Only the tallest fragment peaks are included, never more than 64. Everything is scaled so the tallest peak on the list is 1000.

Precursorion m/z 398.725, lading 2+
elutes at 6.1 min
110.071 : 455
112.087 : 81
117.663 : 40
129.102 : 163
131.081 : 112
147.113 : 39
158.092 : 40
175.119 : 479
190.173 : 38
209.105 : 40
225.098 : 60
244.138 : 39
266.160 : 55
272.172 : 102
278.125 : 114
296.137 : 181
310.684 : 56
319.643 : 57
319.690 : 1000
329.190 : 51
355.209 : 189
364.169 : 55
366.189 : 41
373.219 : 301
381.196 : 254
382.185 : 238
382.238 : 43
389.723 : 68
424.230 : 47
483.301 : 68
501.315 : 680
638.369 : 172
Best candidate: SAHKTPR - very strong, 99%
Monoisotopic mass: 795.4351 Da; Intensity explained: 79%; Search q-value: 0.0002; Protein: ErfK/YbiS/YcfS/YnhG family protein (Amuc_0515, B2UNY3); Position in protein: 103-109; Residues the ladder does not order: none
Matched peaks: [(175.119, "y1"), (272.172, "y2"), (373.219, "y3"), (501.315, "y4"), (638.369, "y5"), (319.690, "y5++"), (355.209, "y6++"), (296.137, "b3"), (424.230, "b4"), (158.092, "y1-NH3"), (483.301, "y4-H2O"), (310.684, "y5-H2O++"), (278.125, "b3-H2O"), (131.081, "a2"), (389.723, "prec-H2O++"), (209.105, "int(AH)"), (266.160, "int(HK)"), (110.071, "H immonium"), (112.087, "R-NH3 immonium")]

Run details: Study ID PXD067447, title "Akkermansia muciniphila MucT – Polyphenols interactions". Sample species: Akkermansia muciniphila ATCC BAA-835. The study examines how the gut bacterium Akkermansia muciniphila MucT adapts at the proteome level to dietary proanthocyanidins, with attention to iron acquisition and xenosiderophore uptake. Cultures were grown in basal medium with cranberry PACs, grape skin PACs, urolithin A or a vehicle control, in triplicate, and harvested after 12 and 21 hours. Experimental condition: strain: MucT (ATCC BAA-835); material: cells; medium: basal medium; treatment: vehicle control; time: 12 h. Proteolytic enzyme: trypsin. Instrument: Orbitrap Exploris 480 (fragmentation by HCD).